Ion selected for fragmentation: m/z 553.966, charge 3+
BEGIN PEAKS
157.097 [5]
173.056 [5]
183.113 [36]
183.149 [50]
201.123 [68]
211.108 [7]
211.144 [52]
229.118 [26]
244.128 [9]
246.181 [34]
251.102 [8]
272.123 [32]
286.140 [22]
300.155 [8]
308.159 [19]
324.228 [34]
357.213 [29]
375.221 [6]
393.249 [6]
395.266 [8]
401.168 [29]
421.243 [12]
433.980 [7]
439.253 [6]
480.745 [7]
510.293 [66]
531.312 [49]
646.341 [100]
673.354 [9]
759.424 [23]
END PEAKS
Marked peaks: 246.181 = y2, 375.221 = y3, 531.312 = y5, 646.341 = y6, 759.424 = y7, 229.118 = b2, 439.253 = b4, 357.213 = y3-H2O, 211.108 = b2-H2O, 308.159 = b3-H2O, 421.243 = b4-H2O, 201.123 = a2, 157.097 = internal GV, 173.056 = internal DG, 183.149 = internal PL-CO, 211.144 = internal PL, 272.123 = internal DGV, 286.140 = internal LDG, 300.155 = internal LAD, 324.228 = internal PLL, 395.266 = internal PLLA, 401.168 = internal DGVE, 510.293 = internal PLLAD, 673.354 = internal PLLADY
Hits:
1) EVPLLADYLDGVEVK: 99%
Modified residues: none
Formula: C76H122N16O25
Theoretical neutral mass: 1658.8767 Da
Intensity explained: 91%
Bonds covered: 7 of 14
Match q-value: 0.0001
From protein: Phosphoglycerate kinase (pgk, Q9I5Y4)
Location: 88-102

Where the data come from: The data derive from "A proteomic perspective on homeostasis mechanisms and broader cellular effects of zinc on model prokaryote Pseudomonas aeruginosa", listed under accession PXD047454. Organism: Pseudomonas aeruginosa PAO1. Sample conditions: material: cells; medium: M9 minimal medium; time: 16 h (mid-log phase). The digesting enzyme was trypsin. The instrument used was Q Exactive.